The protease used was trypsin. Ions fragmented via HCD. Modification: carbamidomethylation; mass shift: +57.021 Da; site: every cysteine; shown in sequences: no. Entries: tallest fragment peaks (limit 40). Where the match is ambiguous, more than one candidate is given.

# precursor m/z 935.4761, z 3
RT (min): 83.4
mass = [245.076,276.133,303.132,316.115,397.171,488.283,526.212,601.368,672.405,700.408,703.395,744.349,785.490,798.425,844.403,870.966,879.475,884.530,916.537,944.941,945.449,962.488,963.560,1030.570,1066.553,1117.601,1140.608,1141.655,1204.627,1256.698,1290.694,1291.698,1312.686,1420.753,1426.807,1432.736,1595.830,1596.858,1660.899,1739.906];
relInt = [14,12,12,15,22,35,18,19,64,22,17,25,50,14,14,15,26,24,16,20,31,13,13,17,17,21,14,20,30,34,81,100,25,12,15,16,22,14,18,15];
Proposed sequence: [Gln->pyro-Glu]-QVADEFGVHVHGIDLSSNMLAIALER
Probability correct: 99%
Modified residues: cyclisation to pyroglutamate on the N-terminus | Formula: C123H194N34O39S | Intensity explained: 47% | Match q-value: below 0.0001
Peak identities: 245.076 -> internal-DE, 316.115 -> internal-ADE, 397.171 -> b4, 488.283 -> y4, 526.212 -> b5, 601.368 -> y5, 672.405 -> y6, 744.349 -> b14²⁺, 785.490 -> y7, 844.403 -> b16²⁺, 916.537 -> y8, 944.941 -> b18²⁺, 945.449 -> b18²⁺+i, 1030.570 -> y9, 1066.553 -> y20²⁺, 1117.601 -> y10, 1204.627 -> y11, 1432.736 -> y13, 1739.906 -> y16